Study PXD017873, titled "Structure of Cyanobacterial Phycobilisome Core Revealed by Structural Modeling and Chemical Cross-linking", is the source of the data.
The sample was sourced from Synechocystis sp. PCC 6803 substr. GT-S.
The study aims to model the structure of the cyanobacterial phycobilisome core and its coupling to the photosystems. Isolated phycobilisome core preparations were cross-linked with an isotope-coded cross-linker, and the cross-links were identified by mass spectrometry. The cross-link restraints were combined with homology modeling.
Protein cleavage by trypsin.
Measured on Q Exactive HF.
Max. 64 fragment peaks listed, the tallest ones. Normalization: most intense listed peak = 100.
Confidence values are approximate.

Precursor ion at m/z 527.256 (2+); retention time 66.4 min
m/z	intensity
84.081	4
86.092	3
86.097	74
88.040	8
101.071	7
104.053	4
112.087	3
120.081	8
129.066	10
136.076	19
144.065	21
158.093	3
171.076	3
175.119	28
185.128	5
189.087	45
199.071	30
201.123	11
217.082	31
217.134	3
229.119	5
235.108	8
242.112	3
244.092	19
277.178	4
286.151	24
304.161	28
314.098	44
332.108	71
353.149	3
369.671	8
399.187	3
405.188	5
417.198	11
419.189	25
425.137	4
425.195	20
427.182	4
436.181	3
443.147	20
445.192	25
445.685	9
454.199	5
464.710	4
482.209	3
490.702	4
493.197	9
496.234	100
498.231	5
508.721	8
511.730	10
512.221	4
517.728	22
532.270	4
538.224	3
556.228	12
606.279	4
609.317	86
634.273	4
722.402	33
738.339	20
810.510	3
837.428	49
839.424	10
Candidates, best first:
- DTDLLACFR (99%)
PTMs: none
Monoisotopic mass: 1052.4961 Da
Explained intensity: 65%
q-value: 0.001
Protein: Ribulose bisphosphate carboxylase large chain (cbbL, P54205)
Residues: 28-36
Organism: Synechocystis sp.
Order taken from the database: D1-T2, C7-F8
Annotated peaks:
84.081	4	?
86.092	3	?
86.097	74	L/I immonium
88.040	8	a1
101.071	7	?
104.053	4	?
112.087	3	R-NH3 immonium
120.081	8	F immonium
129.066	10	?
136.076	19	?
144.065	21	?
158.093	3	y1-NH3
171.076	3	?
175.119	28	y1
185.128	5	LA internal
189.087	45	a2
199.071	30	b2-H2O
201.123	11	DL-CO internal
217.082	31	b2
217.134	3	?
229.119	5	DL internal
235.108	8	?
242.112	3	?
244.092	19	?
277.178	4	?
286.151	24	?
304.161	28	?
314.098	44	b3-H2O
332.108	71	b3
353.149	3	?
369.671	8	?
399.187	3	?
405.188	5	?
417.198	11	a4
419.189	25	?
425.137	4	?
425.195	20	y3
427.182	4	b4-H2O
436.181	3	?
443.147	20	?
445.192	25	b4
445.685	9	?
454.199	5	?
464.710	4	?
482.209	3	?
490.702	4	?
493.197	9	?
496.234	100	y4
498.231	5	?
508.721	8	?
511.730	10	?
512.221	4	?
517.728	22	?
532.270	4	?
538.224	3	?
556.228	12	?
606.279	4	?
609.317	86	y5
634.273	4	?
722.402	33	y6
738.339	20	?
810.510	3	?
837.428	49	y7
839.424	10	?